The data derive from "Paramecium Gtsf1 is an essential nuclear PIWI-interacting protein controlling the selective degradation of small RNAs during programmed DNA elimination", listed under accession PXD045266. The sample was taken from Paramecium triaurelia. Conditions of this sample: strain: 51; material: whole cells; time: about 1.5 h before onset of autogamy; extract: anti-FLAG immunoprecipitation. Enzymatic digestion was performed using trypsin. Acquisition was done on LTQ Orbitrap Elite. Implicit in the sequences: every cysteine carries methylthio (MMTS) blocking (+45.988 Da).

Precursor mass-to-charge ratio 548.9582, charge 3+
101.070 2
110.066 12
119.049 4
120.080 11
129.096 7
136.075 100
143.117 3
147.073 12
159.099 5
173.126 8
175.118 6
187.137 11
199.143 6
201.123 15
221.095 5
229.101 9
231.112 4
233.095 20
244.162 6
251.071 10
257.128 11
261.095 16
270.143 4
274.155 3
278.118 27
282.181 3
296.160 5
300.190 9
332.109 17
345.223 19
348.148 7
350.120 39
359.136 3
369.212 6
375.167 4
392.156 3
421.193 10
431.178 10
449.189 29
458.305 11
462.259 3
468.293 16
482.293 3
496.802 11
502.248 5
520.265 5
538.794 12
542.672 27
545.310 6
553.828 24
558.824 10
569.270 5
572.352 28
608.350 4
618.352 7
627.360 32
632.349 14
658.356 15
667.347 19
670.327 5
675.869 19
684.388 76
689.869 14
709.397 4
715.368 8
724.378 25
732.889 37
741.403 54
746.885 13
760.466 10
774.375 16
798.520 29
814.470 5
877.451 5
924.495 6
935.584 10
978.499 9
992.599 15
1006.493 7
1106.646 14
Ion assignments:
ion	m/z
y1	175.118
y3	345.223
y4	458.305
y5	572.352
y7	798.520
y8	935.584
y8++	468.293
y9	992.599
y9++	496.802
y10	1106.646
y10++	553.828
y11++	627.360
y12++	684.388
y13++	741.403
b2	278.118
b3	392.156
y10-NH3++	545.310
y12-NH3++	675.869
y13-NH3++	732.889
b12-H2O++	670.327
imm. F	120.080
imm. Y	136.075
Possible identities:
- YNNFNGHLLNIGLR (0.99)
Chemical formula: C74H113N23O20; Bonds covered: 11 of 13; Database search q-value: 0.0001; Measured neutral mass: 1643.853 Da; Stretches of unproven order: G12-L13